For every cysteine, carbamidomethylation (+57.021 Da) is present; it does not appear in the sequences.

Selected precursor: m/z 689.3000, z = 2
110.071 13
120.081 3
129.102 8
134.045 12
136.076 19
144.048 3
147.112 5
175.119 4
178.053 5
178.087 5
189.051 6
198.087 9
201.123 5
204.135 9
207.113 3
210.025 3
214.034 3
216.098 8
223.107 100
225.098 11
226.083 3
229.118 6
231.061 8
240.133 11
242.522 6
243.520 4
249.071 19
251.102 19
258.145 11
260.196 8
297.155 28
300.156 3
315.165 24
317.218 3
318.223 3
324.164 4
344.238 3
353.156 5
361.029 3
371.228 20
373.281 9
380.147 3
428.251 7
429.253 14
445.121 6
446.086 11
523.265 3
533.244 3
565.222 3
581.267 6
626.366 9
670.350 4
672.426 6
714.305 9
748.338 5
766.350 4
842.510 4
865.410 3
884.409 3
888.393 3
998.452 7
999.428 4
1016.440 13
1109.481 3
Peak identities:
ion	m/z
Imm-H	110.07
y(1)+	134.05
Imm-Y	136.08
internal-SGA-H2O	198.09
internal-LD-CO	201.12
internal-SGA	216.10
a(2)+	223.11
internal-HS	225.10
internal-LD	229.12
y(2)-H2O+	231.06
y(2)+	249.07
b(2)+	251.10
internal-ALD	300.16
internal-VHS	324.16
internal-HSGA	353.16
b(3)+	380.15
b(5)+	565.22
y(7)+	714.31
y(9)+	884.41
y(10)+	998.45
b(10)+	1016.44
y(11)-H2O+	1109.48
Hits:
  SYENAVHSGALDD, 99%
Mods: none | Elemental formula: C57H84N16O24 | Explained intensity: 50% | Cleavages seen: 8 of 12 | Observed mass: 1376.585 Da | Cleavage: one end was not made by the enzyme | Stretches of unproven order: S1-Y2, H7-A10

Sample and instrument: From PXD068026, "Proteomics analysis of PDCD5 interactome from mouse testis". Taxon: Mus musculus. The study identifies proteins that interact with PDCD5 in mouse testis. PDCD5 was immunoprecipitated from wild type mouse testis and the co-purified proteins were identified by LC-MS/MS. The sample: material: testis; genotype: wild type; extract: PDCD5 immunoprecipitate. Proteins were digested with trypsin. Recorded on Q Exactive Plus. Fragment m/z values are singly charged equivalents where a charge could be assigned, and as recorded otherwise.